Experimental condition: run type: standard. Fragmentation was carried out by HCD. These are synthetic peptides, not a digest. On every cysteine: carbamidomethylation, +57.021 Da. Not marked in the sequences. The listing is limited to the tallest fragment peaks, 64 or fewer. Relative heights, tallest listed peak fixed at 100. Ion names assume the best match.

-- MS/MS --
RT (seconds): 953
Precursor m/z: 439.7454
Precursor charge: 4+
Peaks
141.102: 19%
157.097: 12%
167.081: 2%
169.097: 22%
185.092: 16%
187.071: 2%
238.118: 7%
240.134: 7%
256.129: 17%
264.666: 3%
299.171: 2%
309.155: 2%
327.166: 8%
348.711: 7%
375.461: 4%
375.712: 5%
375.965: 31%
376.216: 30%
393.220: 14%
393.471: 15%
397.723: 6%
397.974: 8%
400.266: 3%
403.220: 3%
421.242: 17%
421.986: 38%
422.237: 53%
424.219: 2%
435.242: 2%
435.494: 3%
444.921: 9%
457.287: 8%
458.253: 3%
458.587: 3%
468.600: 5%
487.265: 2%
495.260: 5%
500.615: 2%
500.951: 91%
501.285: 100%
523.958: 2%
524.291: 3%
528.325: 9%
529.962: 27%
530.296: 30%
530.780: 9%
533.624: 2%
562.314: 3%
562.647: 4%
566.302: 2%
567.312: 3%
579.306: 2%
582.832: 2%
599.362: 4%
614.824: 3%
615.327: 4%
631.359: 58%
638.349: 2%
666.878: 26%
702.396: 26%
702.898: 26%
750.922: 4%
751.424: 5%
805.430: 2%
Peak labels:
y3 +PRK: 400.266
y4 +G: 457.287
y5 +A: 528.325
y5 2+: 264.666
y6 +A: 599.362
y7 2+ +P: 348.711
y12 2+: 582.832
y13 2+ +P: 631.359
y13 3+: 421.242
y14 2+ +A: 666.878
y14 3+: 444.921
y15 2+ +A: 702.396
y15 3+: 468.600
y16 2+ +P: 750.922
y16 3+: 500.951
y16 4+: 375.965
y17 3+ +S: 529.962
y17 4+: 397.723
y18 3+ +P: 562.314
y18 4+: 421.986
b2 +AP: 169.097
b3 +S: 256.129
b5 +PA: 424.219
b6 +A: 495.260
b12 2+: 530.780
b13 2+ +P: 579.306
b14 2+ +A: 614.824
b18 2+: 805.430
y8-NH3 2+: 375.712
b3-H2O: 238.118
a2: 141.102
prec-H2O 4+: 435.242
internal-PS-CO: 157.097
internal-PS-H2O: 167.081
internal-PS: 185.092
internal-PAA: 240.134
internal-SPAA: 327.166
internal-PSRPGA: 566.302
y16 4+ 13C: 376.216
y17 4+ 13C: 397.974
y18 4+ 13C: 422.237
prec-H2O 4+ 13C: 435.494
y16 3+ 13C: 501.285
y17 3+ 13C: 530.296
y18 3+ 13C: 562.647
b14 2+ 13C: 615.327
y15 2+ 13C: 702.898
y16 2+ 13C: 751.424
Potential peptides:
  APSPAAPSRPGAPAAGPRK | 99%
Modifications: none
Formula: C76H126N26O22
Precursor error: -0.9 ppm
Share of listed intensity explained: 93%
Precursor neutral mass: 1754.952 Da
Order not shown by the fragments: S8-A12, P17-R18